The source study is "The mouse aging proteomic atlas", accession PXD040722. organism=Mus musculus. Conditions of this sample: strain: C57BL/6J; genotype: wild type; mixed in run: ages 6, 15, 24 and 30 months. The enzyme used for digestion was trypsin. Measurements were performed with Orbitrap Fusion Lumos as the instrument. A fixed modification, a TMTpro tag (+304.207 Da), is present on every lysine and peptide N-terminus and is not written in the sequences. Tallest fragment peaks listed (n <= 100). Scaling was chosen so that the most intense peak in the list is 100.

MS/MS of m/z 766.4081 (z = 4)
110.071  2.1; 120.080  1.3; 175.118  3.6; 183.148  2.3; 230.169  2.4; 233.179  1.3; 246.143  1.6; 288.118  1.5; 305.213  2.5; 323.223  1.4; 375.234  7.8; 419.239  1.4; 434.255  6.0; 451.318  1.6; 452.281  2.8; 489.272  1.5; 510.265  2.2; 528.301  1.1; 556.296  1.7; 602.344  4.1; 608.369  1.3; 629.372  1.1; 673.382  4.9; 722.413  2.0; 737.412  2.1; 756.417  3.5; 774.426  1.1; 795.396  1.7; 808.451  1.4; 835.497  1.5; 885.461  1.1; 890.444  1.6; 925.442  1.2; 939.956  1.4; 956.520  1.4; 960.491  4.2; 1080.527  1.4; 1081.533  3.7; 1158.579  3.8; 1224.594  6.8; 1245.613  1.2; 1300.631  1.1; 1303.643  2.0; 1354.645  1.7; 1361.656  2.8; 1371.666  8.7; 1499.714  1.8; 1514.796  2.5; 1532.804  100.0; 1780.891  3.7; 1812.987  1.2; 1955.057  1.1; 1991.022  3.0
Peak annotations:
- immonium H, 110.071
- immonium F, 120.080
- y1+, 175.118
- tag ion, 305.213
- b1+, 434.255
- y4+, 510.265
- b3+, 602.344
- b4+, 673.382
- b5-H2O+, 756.417
- b5+, 774.426
- b6-H2O+, 885.461
- y15++, 890.444
- b7+, 960.491
- y10+, 1224.594
- y11+, 1361.656
ID: EPAATEGLPLPALHHPVFQQDSFTR (prob. 0.90)
Modified residues: only the fixed ones
Bond coverage: 10 of 24
Species: Mus musculus
Order taken from the database: P2-A3, E6-G7, L8-L10, P11-H14, P16-D21, S22-T24